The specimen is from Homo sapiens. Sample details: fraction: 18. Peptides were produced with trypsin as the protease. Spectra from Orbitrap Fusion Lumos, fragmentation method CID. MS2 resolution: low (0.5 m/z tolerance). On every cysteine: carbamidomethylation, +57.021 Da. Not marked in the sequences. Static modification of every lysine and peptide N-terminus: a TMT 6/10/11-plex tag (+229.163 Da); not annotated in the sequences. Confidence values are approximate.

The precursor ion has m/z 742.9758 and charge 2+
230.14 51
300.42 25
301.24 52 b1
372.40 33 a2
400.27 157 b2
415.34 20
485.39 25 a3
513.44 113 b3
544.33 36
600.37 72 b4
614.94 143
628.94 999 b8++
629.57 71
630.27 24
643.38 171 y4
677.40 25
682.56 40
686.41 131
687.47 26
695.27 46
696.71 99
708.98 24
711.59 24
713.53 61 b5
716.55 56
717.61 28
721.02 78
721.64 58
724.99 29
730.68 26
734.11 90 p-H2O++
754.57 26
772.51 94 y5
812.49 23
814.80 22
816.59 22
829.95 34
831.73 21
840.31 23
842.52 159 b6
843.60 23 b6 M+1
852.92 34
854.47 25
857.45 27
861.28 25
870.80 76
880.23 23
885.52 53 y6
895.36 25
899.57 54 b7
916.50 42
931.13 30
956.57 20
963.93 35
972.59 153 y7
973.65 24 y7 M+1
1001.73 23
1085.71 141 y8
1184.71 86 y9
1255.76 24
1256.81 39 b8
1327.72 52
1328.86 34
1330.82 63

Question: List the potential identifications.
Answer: AVISLEGKPL
Confidence in the match: secure
Also possible: none found